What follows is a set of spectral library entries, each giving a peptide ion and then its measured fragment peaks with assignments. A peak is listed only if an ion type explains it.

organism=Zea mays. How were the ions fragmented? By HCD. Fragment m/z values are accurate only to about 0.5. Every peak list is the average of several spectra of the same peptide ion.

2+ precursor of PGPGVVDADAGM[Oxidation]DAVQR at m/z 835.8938
Mz:155.1; i:44; annotation:b2
Mz:175.1; i:31; annotation:y1
Mz:309.3; i:43; annotation:b4
Mz:380.3; i:99; annotation:a5
Mz:408.3; i:95; annotation:b5
Mz:409.3; i:15; annotation:b5 13C
Mz:473.5; i:52; annotation:y4
Mz:479.5; i:42; annotation:a6
Mz:507.2; i:59; annotation:b6
Mz:525.3; i:22; annotation:y10++
Mz:588.5; i:16; annotation:y5
Mz:622.4; i:44; annotation:b7
Mz:758.9; i:60; annotation:y15++
Mz:792.4; i:25; annotation:y7
Mz:808.5; i:28; annotation:b9
Mz:827.3; i:53; annotation:precursor-H2O++
Mz:863.5; i:51; annotation:y8
Mz:978.5; i:35; annotation:y9
Mz:1049.6; i:55; annotation:y10
Mz:1050.6; i:34; annotation:y10 13C
Mz:1164.5; i:100; annotation:y11
Mz:1165.6; i:46; annotation:y11 13C
Mz:1263.7; i:97; annotation:y12
Mz:1264.7; i:37; annotation:y12 13C
Certainty: 0.99

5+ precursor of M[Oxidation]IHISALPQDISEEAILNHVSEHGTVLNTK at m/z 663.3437
Mz:147.2; i:11; annotation:y1
Mz:248.2; i:12; annotation:y2
Mz:362.3; i:14; annotation:y3
Mz:398.3; i:26; annotation:b3
Mz:475.4; i:15; annotation:y4
Mz:483.4; i:14; annotation:a4
Mz:511.3; i:30; annotation:b4
Mz:574.4; i:15; annotation:y5
Mz:598.4; i:18; annotation:b5
Mz:651.5; i:43; annotation:b6-H2O
Mz:669.5; i:75; annotation:b6
Mz:670.5; i:31; annotation:b6 13C
Mz:675.5; i:11; annotation:y6
Mz:718.6; i:40; annotation:y13++
Mz:732.6; i:27; annotation:y7
Mz:733.6; i:11; annotation:y7 13C
Mz:754.5; i:23; annotation:a7
Mz:775.2; i:54; annotation:y14++
Mz:782.5; i:100; annotation:b7
Mz:783.5; i:40; annotation:b7 13C
Mz:831.7; i:24; annotation:y15++
Mz:867.2; i:38; annotation:y16++
Mz:869.5; i:20; annotation:y8
Mz:931.8; i:26; annotation:y17++
Mz:1039.8; i:34; annotation:y19++
Mz:1085.6; i:34; annotation:y10
Mz:1086.7; i:14; annotation:y10 13C
Mz:1122.7; i:12; annotation:b10
Mz:1184.7; i:12; annotation:y11
Certainty: 0.99

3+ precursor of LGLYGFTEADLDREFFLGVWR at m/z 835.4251
Mz:136.0; i:19; annotation:immonium Y
Mz:143.1; i:3; annotation:a2
Mz:159.1; i:4; annotation:immonium W
Mz:171.1; i:8; annotation:b2
Mz:175.1; i:8; annotation:y1
Mz:284.2; i:11; annotation:b3
Mz:517.4; i:5; annotation:y4
Mz:605.6; i:19; annotation:y9++
Mz:630.5; i:3; annotation:y5
Mz:719.6; i:23; annotation:y11++
Mz:777.2; i:10; annotation:y12++
Mz:812.7; i:16; annotation:y13++
Mz:877.0; i:8; annotation:y14++
Mz:927.8; i:35; annotation:y15++
Mz:1001.3; i:26; annotation:y16++
Mz:1029.8; i:100; annotation:y17++
Mz:1111.3; i:64; annotation:y18++
Mz:1167.8; i:8; annotation:y19++
Mz:1196.4; i:20; annotation:y20++
Mz:1209.8; i:4; annotation:y9
Certainty: 0.99